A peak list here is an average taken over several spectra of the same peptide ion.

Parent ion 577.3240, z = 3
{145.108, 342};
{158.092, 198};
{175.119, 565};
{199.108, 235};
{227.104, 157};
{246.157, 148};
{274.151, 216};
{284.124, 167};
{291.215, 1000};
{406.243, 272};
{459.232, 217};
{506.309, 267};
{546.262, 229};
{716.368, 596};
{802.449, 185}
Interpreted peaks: {"cleaved tag": 145.108, "PE-CO internal": 199.108, "PE internal": 227.104, "a1+": 246.157, "b1+": 274.151, "PEG internal": 284.124, "y1+": 291.215, "y2+": 406.243, "b3+": 459.232, "b4+": 546.262, "b6+": 716.368, "y6+": 802.449}
Putative peptide: [iTRAQ4plex]-EGQSIGVIPEGIDK[iTRAQ4plex]
Assignment confidence: high, 99%
Mods: an iTRAQ 4-plex tag on the N-terminus and an iTRAQ 4-plex tag on K14 | Molecular formula: C70[13C]6H128N18[15N]2O25 | Protein: Ferredoxin--NADP reductase, leaf isozyme 1, chloroplastic (LFNR1, Q9FKW6) | Location: 118-131 | Taxon: Arabidopsis thaliana

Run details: The material is from Arabidopsis thaliana. Frag. method: HCD.